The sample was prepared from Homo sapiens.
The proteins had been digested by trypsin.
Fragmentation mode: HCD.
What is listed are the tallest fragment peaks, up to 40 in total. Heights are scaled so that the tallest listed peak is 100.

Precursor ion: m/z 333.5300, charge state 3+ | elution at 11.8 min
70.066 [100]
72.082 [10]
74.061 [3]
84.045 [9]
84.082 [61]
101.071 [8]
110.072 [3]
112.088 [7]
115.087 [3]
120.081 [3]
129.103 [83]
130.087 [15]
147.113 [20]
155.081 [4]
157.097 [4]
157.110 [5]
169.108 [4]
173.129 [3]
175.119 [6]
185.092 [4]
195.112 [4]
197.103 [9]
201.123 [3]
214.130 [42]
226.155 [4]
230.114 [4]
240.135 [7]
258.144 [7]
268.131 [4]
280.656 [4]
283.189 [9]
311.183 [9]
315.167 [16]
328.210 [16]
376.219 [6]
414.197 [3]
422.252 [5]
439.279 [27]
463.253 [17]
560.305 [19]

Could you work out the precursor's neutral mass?
997.568 Da = 3 × (m/z − 1.00728).

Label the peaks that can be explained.
y(1) 147.113
y(1) 2+ 74.061
y(3) 376.219
y(4) 463.253
y(5) 560.305
y(5) 2+ 280.656
b(2) 214.130
b(3) 311.183
b(4) 439.279
y(1)-H2O 129.103
y(1)-NH3 130.087
y(2)-NH3 258.144
b(2)-NH3 197.103
b(4)-NH3 422.252
a(3) 283.189
internal GP 155.081
internal PS-CO 157.097
internal PS 185.092
internal PK 226.155
internal TQ 230.114
internal PSTQ 414.197
imm P 70.066
imm Q-NH3 84.045
imm K-NH3 84.082
imm Q 101.071
imm R-NH3 112.088

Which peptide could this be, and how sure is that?
RGPKPSTQK (secure, 99%)